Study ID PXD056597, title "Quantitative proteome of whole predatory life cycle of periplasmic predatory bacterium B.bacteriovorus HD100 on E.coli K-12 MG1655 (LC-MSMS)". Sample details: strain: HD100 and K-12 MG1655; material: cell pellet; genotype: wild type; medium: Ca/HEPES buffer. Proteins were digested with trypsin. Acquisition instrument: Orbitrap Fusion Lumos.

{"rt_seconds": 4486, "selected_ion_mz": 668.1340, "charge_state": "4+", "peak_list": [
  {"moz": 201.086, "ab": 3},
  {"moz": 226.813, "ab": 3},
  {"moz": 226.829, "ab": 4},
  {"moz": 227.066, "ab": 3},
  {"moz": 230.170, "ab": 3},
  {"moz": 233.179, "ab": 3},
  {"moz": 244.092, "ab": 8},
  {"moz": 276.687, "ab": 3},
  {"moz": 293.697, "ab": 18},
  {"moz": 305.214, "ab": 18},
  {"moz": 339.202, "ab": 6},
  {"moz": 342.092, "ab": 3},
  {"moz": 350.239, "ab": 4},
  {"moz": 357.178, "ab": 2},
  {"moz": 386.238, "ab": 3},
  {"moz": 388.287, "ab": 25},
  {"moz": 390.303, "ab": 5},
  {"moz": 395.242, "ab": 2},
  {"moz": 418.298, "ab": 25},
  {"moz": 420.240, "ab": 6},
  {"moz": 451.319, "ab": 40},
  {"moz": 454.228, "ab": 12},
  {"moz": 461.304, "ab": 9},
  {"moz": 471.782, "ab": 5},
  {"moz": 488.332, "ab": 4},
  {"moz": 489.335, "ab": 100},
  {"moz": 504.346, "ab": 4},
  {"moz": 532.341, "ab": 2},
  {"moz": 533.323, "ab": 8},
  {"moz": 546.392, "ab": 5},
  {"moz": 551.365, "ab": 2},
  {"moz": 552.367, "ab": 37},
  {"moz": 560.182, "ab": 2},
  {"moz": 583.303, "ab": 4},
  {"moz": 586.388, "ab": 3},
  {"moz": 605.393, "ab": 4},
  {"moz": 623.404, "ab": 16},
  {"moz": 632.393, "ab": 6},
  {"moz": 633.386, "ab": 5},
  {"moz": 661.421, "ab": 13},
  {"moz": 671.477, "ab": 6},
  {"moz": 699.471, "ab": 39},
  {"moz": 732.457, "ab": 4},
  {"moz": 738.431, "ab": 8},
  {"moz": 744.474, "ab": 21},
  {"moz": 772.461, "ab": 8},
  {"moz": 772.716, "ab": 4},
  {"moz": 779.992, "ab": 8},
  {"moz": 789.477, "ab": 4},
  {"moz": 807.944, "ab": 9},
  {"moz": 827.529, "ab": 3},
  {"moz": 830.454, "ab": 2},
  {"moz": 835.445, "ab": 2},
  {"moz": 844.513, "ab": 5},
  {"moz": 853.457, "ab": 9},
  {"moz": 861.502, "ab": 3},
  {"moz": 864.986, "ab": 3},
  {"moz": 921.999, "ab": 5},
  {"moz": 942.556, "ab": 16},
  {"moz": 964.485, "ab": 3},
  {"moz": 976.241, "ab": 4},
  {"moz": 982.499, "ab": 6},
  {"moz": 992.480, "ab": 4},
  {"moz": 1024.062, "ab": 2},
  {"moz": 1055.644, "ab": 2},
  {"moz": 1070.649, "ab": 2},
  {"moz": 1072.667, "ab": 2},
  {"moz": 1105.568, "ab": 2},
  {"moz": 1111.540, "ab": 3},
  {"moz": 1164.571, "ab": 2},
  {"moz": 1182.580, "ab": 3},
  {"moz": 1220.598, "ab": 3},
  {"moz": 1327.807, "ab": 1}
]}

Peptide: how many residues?
16 residues in total.

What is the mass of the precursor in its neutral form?
2668.507 Da, the result of (m/z minus 1.00728) times 4.

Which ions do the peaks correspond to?
| m/z | ion |
|---|---|
| 451.319 | y_1 +K(tmtpro) |
| 552.367 | y_2 +T |
| 276.687 | y_2++ |
| 623.404 | y_3 +A |
| 738.431 | y_4 +D |
| 853.457 | y_5 +D |
| 982.499 | y_6 +E |
| 1111.540 | y_7 +E |
| 1182.580 | y_8 +A |
| 807.944 | y_9++ +K(tmtpro) |
| 921.999 | y_11++ +DL |
| 418.298 | b_1 +(tmtpro)-I |
| 489.335 | b_2 +A |
| 586.388 | b_3 +P |
| 699.471 | b_4 +L |
| 827.529 | b_5 +Q |
| 942.556 | b_6 +D |
| 1055.644 | b_7 +L |
| 744.474 | b_8++ +K(tmtpro) |
| 779.992 | b_9++ +A |
| 844.513 | b_10++ +E |
| 1024.062 | b_13++ +EDD |
| 605.393 | y_3-H2O |
| 835.445 | y_5-H2O |
| 964.485 | y_6-H2O |
| 1164.571 | y_8-H2O |
| 390.303 | a_1 |
| 671.477 | a_4 |
| 201.086 | internal AE |
| 244.092 | internal QD |
| 339.202 | internal PLQ |
| 357.178 | internal LQD |
| 454.228 | internal PLQD |
| 504.346 | internal K(tmtpro)A |
| 546.392 | internal LK(tmtpro) |
| 633.386 | internal K(tmtpro)AE |
| 661.421 | internal DLK(tmtpro) |
| 732.457 | internal DLK(tmtpro)A |
| 789.477 | internal QDLK(tmtpro) |
| 305.214 | tag ion |

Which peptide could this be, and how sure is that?
(tmtpro)-IAPLQDLK(tmtpro)AEEDDATK(tmtpro)
Posterior probability: 99%
Alternatives: none

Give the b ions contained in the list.
b1, b2, b3, b4, b5, b6, b7, b8, b9, b10 and b13.